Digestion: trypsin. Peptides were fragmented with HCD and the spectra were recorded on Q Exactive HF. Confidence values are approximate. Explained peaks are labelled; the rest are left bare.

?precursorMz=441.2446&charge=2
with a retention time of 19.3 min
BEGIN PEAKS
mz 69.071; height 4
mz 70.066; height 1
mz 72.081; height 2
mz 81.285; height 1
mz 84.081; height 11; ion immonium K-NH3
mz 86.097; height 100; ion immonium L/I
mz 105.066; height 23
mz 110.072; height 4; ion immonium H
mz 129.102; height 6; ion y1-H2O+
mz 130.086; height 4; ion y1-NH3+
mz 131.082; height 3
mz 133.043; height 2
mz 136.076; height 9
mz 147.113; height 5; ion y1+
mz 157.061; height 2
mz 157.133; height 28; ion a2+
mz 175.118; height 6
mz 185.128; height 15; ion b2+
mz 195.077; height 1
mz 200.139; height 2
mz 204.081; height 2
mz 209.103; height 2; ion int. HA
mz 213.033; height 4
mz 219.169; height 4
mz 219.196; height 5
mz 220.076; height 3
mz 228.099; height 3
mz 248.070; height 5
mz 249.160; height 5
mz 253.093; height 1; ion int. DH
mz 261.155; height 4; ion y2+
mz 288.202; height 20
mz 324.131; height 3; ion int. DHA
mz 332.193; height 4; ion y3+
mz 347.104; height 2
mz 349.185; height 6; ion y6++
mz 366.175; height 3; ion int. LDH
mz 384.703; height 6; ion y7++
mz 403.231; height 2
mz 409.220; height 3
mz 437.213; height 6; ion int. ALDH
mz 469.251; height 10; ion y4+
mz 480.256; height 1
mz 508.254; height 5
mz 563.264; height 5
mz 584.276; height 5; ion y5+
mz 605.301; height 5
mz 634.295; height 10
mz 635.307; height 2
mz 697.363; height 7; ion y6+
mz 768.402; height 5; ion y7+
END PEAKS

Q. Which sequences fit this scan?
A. IALDHANK [99%]

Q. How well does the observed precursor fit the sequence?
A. The m/z should be 441.2456 in theory, so the error is -2.3 ppm.

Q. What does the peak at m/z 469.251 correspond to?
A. m/z 469.251 is y4+: the last 4 residues (HANK), charge 1+.

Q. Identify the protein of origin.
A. Myosin heavy chain, muscle (Mhc, P05661), residues 1626 to 1633 (other genes whose proteins hold it: 1).

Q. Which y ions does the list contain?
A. y1, y2, y3, y4, y5, y6 and y7.